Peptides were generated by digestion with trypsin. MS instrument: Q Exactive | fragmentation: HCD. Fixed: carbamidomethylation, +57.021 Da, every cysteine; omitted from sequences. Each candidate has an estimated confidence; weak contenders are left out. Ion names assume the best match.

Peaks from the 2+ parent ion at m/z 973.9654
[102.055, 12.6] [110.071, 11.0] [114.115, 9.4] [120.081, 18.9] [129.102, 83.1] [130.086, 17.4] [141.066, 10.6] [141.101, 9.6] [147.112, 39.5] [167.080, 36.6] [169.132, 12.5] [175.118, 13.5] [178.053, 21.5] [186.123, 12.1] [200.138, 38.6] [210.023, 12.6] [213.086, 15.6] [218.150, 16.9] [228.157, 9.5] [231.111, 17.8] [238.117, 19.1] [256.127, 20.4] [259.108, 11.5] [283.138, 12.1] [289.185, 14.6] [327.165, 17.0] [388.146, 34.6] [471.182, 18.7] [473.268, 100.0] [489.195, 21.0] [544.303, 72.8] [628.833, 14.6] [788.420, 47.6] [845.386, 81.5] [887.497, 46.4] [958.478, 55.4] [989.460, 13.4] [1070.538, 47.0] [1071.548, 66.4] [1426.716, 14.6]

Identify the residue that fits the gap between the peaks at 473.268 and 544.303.
Gap 71.035: alanine (A), residue mass 71.037.

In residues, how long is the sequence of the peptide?
Residues: 19.

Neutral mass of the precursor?
The expression (m/z − 1.00728) × 2 evaluates to 1945.916 Da.

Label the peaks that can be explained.
147.112,y1+
218.150,y2+
289.185,y3+
473.268,y5+
544.303,y6+
845.386,y9+
958.478,y10+
1071.548,y11+
628.833,y13++
259.108,b2+
388.146,b3+
489.195,b4+
989.460,b9+
129.102,y1-H2O+
130.086,y1-NH3+
200.138,y2-H2O+
471.182,b4-H2O+
231.111,a2+
186.123,int. GK
238.117,int. APS-H2O
256.127,int. APS
327.165,int. APSA
102.055,imm E
120.081,imm F

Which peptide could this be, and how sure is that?
[Gln->pyro-Glu]-QFETSDGKLLGEDAPSAAK
Estimated confidence: 0.99

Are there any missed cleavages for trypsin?
Total missed: 1 (after K8).

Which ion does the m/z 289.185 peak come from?
The annotation at m/z 289.185 is y3+, which stands for the last 3 residues (AAK), charge 1+.

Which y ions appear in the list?
y1, y2, y3, y5, y6, y9, y10, y11 and y13.